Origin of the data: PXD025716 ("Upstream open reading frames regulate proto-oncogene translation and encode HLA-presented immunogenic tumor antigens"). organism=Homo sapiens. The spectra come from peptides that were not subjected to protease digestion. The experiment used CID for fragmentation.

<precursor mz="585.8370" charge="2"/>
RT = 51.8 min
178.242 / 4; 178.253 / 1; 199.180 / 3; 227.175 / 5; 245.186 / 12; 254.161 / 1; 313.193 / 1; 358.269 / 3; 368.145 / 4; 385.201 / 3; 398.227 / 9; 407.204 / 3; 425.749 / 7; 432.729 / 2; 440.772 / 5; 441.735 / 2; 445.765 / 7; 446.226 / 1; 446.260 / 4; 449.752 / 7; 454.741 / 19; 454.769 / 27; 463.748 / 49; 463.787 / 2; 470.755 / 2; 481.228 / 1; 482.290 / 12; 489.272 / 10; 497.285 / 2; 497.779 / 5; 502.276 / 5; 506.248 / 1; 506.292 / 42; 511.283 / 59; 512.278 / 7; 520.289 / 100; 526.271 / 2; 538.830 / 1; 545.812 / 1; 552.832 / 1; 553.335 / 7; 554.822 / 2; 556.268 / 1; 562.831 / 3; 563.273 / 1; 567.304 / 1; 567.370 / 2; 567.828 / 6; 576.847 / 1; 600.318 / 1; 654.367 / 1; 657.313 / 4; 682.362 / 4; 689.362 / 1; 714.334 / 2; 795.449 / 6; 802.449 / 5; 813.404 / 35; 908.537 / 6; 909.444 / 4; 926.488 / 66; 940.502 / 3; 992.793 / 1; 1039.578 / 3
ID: MPRNGTGVLIL [99%]
Modified residues: none
Bonds covered: 7 of 10
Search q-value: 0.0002
Protein: ATP-dependent RNA helicase DDX18 (DDX18, Q9NVP1)
Assigned peaks: y2-H2O = 227.175; y2 = 245.186; internal-PR = 254.161; y3 = 358.269; b3 = 385.201; b8^2 = 407.204; b9-H2O^2 = 454.741; b9^2 = 463.748; b10-H2O^2 = 511.283; b10^2 = 520.289; internal-PRNGT = 526.271; b5 = 556.268; b6 = 657.313; b7 = 714.334; b8 = 813.404; b9 = 926.488; b10 = 1039.578